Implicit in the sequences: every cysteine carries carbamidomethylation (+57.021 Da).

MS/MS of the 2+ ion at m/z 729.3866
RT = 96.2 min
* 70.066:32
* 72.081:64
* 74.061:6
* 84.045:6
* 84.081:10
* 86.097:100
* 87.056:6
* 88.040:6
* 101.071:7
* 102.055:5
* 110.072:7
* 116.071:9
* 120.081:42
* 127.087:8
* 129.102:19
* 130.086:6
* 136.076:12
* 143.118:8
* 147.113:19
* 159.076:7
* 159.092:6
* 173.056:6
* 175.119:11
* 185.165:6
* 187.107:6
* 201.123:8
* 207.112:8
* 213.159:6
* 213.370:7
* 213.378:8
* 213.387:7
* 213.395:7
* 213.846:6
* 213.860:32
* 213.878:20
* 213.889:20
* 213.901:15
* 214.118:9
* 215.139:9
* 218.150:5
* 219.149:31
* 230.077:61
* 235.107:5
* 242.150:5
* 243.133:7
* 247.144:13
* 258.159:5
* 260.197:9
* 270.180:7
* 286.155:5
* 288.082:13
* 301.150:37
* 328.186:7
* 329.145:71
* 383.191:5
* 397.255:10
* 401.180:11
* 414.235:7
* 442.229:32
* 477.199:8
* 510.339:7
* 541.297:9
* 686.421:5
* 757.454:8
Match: DGGVLVDEYLHLK
Estimated confidence: secure
Modifications: none | Chemical formula: C66H104N16O21 | Monoisotopic mass: 1456.7562 Da | Precursor error: +1.7 ppm | Cleavages seen: 9 of 12 | Observed mass: 1456.759 Da | Order not fixed by the main ion series: D1-G2, D7-Y9
Ion assignments:
mz,ion
72.08,immonium V
84.05,immonium E-H2O
84.08,immonium K-NH3
86.10,immonium L/I
88.04,a1
102.06,immonium E
110.07,immonium H
129.10,y1-H2O
130.09,y1-NH3
136.08,immonium Y
147.11,y1
173.06,b2
185.17,int VL-CO
213.16,int VL
214.12,int GGV
230.08,b3
260.20,y2
270.18,int GVL
301.15,a4
328.19,int LVD
329.15,b4
397.26,y3
414.24,a5
442.23,b5
510.34,y4
541.30,b6

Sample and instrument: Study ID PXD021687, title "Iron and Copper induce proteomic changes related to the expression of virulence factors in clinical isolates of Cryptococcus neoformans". Species: Cryptococcus neoformans VNI. The study asks how combined iron and copper exposure changes the cytoplasmic proteome of two clinical isolates of Cryptococcus neoformans var. grubii VNI with high and low pathogenicity. Each isolate was grown in minimal medium with or without 50 µM iron plus 500 µM copper, in four biological replicates, and the conditions were compared by label-free quantitative proteomics. The sample: strain: clinical isolate 2807 (VNI); material: cytoplasmic protein extract of yeast cells; medium: minimal medium. Proteins were digested with trypsin. The mass spectrometer was Q Exactive HF.